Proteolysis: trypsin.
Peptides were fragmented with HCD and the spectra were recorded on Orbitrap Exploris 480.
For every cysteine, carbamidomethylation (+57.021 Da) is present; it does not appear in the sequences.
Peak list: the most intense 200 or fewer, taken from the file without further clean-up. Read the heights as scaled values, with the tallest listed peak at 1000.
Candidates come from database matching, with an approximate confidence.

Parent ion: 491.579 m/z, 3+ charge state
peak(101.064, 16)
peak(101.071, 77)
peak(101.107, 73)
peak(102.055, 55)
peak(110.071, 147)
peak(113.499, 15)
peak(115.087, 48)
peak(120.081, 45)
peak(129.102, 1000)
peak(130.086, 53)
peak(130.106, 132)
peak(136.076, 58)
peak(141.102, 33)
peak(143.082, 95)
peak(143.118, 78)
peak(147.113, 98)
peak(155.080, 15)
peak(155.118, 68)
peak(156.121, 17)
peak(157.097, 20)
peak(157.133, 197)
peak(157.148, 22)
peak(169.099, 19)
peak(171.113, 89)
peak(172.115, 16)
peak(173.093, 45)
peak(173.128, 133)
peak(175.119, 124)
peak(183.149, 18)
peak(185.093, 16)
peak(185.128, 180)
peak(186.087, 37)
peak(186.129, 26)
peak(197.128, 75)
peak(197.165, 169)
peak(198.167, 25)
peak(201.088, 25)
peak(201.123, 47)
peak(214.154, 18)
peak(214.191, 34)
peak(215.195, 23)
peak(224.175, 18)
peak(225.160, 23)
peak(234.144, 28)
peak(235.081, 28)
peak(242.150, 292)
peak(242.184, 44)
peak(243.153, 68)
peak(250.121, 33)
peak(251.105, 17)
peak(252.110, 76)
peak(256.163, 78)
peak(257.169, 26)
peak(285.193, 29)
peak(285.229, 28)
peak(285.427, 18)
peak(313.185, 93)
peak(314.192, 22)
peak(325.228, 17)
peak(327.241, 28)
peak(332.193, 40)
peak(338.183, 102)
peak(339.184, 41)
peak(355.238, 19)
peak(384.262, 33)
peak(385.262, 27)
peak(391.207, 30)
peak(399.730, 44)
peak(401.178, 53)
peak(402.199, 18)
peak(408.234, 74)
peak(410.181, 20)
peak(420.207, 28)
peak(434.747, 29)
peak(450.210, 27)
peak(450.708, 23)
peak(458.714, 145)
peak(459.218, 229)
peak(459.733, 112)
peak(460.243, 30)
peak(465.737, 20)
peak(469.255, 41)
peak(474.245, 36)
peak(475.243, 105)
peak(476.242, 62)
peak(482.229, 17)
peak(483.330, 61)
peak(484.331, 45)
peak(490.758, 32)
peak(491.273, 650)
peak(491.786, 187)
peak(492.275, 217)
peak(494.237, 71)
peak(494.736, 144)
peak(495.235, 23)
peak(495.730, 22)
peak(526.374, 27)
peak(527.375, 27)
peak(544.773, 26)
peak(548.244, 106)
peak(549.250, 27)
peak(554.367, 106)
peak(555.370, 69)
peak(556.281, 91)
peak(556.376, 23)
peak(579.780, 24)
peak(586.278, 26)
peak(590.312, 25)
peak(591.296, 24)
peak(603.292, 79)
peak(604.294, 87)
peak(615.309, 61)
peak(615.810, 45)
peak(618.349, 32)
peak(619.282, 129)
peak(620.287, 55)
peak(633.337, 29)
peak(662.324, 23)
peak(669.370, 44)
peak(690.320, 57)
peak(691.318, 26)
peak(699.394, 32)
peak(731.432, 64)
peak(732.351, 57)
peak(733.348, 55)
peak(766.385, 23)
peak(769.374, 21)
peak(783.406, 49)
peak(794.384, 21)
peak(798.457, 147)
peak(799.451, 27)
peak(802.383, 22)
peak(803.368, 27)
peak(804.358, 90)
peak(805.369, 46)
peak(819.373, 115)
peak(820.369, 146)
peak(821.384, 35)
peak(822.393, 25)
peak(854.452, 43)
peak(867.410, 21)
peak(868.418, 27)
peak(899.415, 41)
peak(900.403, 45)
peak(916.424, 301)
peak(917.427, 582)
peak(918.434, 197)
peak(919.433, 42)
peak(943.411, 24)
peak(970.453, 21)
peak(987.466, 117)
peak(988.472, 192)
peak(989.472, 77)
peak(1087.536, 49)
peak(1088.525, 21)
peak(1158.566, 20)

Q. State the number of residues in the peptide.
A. Peptide length = 13 residues.

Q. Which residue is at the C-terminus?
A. The residue is lysine (K).

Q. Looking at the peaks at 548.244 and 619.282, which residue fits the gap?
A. The interval measures 71.038 and matches alanine (A), residue mass 71.037.

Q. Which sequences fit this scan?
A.
1. RDEFAANLSHGQK (prob. 0.99)

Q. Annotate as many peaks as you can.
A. y1 +K at 147.113; y3 +GQ at 332.193; y4 +H at 469.255; y5 +S at 556.281; y6 +L at 669.370; y7 +N at 783.406; y8 +A at 854.452; b3 +RDE at 401.178; b4 +F at 548.244; b5 +A at 619.282; b6 +A at 690.320; b7 +N at 804.358; y1-H2O at 129.102; y1-NH3 at 130.086; y7-NH3 at 766.385; b8-NH3 at 900.403; b9-NH3 at 987.466; b9-NH3++ at 494.237; a6 at 662.324; Q immonium at 101.071; K immonium at 101.107; E immonium at 102.055; H immonium at 110.071; F immonium at 120.081; y1-H2O iso1 at 130.106; b4 iso1 at 549.250; b5 iso1 at 620.287; b6 iso1 at 691.318; b7 iso1 at 805.369
Likely also present: KIAAVAPSEQHYR, 3+, precursor 490.60. Ions: y1 at 175.119; y2 at 338.183; b4 at 384.262; y3 at 475.243; b5 at 483.330; b6 at 554.367; y6 at 819.373; y7 at 916.424